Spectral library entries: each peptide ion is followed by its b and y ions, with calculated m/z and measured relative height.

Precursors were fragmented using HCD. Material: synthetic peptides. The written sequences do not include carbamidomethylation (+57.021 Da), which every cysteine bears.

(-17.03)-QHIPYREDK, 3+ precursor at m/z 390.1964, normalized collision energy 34
mz: 147.1128, int: 6.0 "y1"
mz: 249.0982, int: 100.0 "b2"
mz: 262.1397, int: 4.0 "y2"
mz: 355.6770, int: 1.0 "y5^2"
mz: 362.1823, int: 7.0 "b3"
mz: 389.7034, int: 1.0 "b6^2"
mz: 404.2034, int: 30.0 "y6^2"
mz: 529.2749, int: 1.0 "y8^2"
mz: 547.2834, int: 4.0 "y4"
mz: 710.3468, int: 15.0 "y5"
mz: 807.3995, int: 7.0 "y6"

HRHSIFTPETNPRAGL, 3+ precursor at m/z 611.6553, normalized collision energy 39
mz: 132.1019, int: 15.0 "y1"
mz: 189.1234, int: 5.0 "y2"
mz: 216.1167, int: 5.0 "b3^2"
mz: 257.1608, int: 3.0 "y5^2"
mz: 259.6328, int: 57.0 "b4^2"
mz: 294.1673, int: 29.0 "b2"
mz: 316.1748, int: 38.0 "b5^2"
mz: 389.7090, int: 23.0 "b6^2"
mz: 431.2262, int: 27.0 "b3"
mz: 440.2328, int: 5.0 "b7^2"
mz: 477.7538, int: 14.0 "y9^2"
mz: 513.3143, int: 54.0 "y5"
mz: 518.2582, int: 38.0 "b4"
mz: 627.3573, int: 20.0 "y6"
mz: 631.3423, int: 29.0 "b5"
mz: 728.4050, int: 65.0 "y7"
mz: 778.4107, int: 16.0 "b6"
mz: 857.4476, int: 39.0 "y8"
mz: 879.4584, int: 6.0 "b7"
mz: 954.5003, int: 100.0 "y9"
mz: 1055.5480, int: 6.0 "y10"
mz: 1202.6165, int: 6.0 "y11"

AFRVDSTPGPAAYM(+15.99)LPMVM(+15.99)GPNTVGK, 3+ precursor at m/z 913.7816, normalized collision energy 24
mz: 147.1128, int: 3.4 "y1"
mz: 204.1343, int: 20.7 "y2"
mz: 303.2027, int: 5.7 "y3"
mz: 404.2504, int: 2.3 "y4"
mz: 459.7393, int: 1.1 "y9^2"
mz: 514.7616, int: 2.3 "b10^2"
mz: 550.2802, int: 12.6 "b11^2"
mz: 573.7859, int: 62.1 "y11^2"
mz: 585.7988, int: 29.9 "b12^2"
mz: 589.3093, int: 4.6 "b5"
mz: 615.3461, int: 3.4 "y6"
mz: 630.3279, int: 14.9 "y12^2"
mz: 667.3304, int: 25.3 "b13^2"
mz: 672.3675, int: 16.1 "y7"
mz: 703.8456, int: 4.6 "y13^2"
mz: 740.8481, int: 44.8 "b14^2"
mz: 777.3890, int: 35.6 "b7"
mz: 785.3773, int: 4.6 "y14^2"
mz: 797.3901, int: 21.8 "b15^2"
mz: 819.4029, int: 14.9 "y8"
mz: 820.8959, int: 2.3 "y15^2"
mz: 845.9165, int: 3.4 "b16^2"
mz: 904.9408, int: 6.9 "y17^2"
mz: 911.4368, int: 2.3 "b17^2"
mz: 918.4713, int: 10.3 "y9"
mz: 931.4632, int: 8.0 "b9"
mz: 933.4515, int: 1.1 "y18^2"
mz: 960.9709, int: 6.9 "b18^2"
mz: 981.9779, int: 17.2 "y19^2"
mz: 1034.4886, int: 3.4 "b19^2"
mz: 1049.5118, int: 5.7 "y10"
mz: 1099.5531, int: 12.6 "b11"
mz: 1146.5646, int: 100.0 "y11"
mz: 1170.5902, int: 17.2 "b12"
mz: 1259.6487, int: 16.1 "y12"
mz: 1268.6053, int: 2.3 "b24^2"
mz: 1333.6536, int: 8.0 "b13"
mz: 1334.6503, int: 3.4 "y25^2"
mz: 1406.6841, int: 8.0 "y13"
mz: 1480.6890, int: 6.9 "b14"
mz: 1569.7473, int: 3.4 "y14"
mz: 1593.7729, int: 14.9 "b15"

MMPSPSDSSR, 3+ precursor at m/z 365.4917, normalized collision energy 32
mz: 175.1190, int: 37.0 "y1"
mz: 262.1510, int: 9.0 "y2"
mz: 263.0883, int: 26.0 "b2"
mz: 324.6510, int: 13.0 "y6^2"
mz: 349.1830, int: 100.0 "y3"
mz: 360.1410, int: 9.0 "b3"
mz: 447.1730, int: 14.0 "b4"
mz: 464.2100, int: 42.0 "y4"
mz: 551.2420, int: 32.0 "y5"
mz: 648.2947, int: 16.0 "y6"
mz: 735.3268, int: 8.0 "y7"

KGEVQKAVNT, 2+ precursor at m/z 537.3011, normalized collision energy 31
mz: 120.0655, int: 18.1 "y1"
mz: 186.1237, int: 12.8 "b2"
mz: 234.1084, int: 88.3 "y2"
mz: 315.1663, int: 30.9 "b3"
mz: 333.1768, int: 6.4 "y3"
mz: 371.2163, int: 13.8 "b7^2"
mz: 414.2347, int: 26.6 "b4"
mz: 420.7505, int: 38.3 "b8^2"
mz: 477.7720, int: 60.6 "b9^2"
mz: 532.3090, int: 20.2 "y5"
mz: 542.2933, int: 31.9 "b5"
mz: 660.3675, int: 24.5 "y6"
mz: 670.3882, int: 27.7 "b6"
mz: 741.4254, int: 35.1 "b7"
mz: 759.4359, int: 17.0 "y7"
mz: 840.4938, int: 100.0 "b8"
mz: 888.4785, int: 12.8 "y8"
mz: 945.5000, int: 58.5 "y9"
mz: 954.5367, int: 7.4 "b9"